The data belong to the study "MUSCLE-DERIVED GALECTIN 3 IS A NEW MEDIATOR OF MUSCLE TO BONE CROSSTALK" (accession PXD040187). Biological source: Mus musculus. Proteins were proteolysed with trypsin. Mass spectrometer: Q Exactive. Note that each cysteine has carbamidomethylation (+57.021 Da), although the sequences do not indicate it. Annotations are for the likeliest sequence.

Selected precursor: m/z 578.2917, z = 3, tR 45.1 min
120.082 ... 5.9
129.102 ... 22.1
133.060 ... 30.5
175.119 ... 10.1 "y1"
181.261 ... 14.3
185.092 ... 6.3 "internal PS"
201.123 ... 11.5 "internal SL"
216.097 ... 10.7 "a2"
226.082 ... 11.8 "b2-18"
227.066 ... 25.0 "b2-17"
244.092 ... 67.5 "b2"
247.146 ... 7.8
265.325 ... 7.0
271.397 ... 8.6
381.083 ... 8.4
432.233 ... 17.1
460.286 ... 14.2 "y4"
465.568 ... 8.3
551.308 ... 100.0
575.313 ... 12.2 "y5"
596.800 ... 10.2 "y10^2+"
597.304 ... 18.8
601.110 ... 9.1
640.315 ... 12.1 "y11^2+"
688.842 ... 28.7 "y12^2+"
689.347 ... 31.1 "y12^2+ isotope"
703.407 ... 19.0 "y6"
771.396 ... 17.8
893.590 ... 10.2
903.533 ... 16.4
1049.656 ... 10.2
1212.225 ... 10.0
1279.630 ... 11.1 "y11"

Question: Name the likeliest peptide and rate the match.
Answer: DQLPSCESLKDTIAR (confidence 99%)